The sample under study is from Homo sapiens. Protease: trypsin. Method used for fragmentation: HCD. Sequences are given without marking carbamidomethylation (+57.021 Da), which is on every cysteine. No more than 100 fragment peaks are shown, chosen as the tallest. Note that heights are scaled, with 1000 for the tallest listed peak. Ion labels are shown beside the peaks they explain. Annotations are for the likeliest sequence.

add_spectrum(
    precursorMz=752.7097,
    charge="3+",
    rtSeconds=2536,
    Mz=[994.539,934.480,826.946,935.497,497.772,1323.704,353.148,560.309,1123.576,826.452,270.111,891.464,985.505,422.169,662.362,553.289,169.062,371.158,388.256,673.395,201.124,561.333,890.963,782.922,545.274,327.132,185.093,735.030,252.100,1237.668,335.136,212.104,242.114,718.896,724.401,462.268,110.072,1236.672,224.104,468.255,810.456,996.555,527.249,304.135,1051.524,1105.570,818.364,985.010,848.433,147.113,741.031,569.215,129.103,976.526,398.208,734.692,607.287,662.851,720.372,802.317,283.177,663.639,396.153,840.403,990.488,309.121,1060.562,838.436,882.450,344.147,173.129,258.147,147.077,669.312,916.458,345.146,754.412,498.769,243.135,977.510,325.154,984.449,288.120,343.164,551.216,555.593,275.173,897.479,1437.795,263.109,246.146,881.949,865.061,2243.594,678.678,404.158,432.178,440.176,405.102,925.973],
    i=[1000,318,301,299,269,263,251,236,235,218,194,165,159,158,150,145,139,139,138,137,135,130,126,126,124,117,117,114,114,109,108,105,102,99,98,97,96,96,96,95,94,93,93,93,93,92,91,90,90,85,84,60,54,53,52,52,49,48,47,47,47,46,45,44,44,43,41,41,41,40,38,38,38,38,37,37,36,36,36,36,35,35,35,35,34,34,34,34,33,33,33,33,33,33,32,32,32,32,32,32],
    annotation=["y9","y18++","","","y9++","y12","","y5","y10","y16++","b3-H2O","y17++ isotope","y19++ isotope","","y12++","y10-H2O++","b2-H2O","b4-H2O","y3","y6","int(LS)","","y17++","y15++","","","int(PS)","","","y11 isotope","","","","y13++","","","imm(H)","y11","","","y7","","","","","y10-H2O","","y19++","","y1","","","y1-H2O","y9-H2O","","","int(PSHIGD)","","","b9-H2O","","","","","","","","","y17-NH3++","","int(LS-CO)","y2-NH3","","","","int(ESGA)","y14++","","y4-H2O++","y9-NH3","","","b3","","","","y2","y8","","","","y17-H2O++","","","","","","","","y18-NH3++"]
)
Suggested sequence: (+42.01)-SGTTSESGALSLEPSHIGDLQK
Probability correct: 0.99
Runners-up: none
PTMs: acetylation on the N-terminus; Formula: C94H154N26O38; Calculated monoisotopic mass: 2255.0917 Da; Precursor error: +6.9 ppm; Share of listed intensity explained: 58%; Cleavages seen: 18 of 21; Protein's organism: Homo sapiens; Measured neutral mass: 2255.107 Da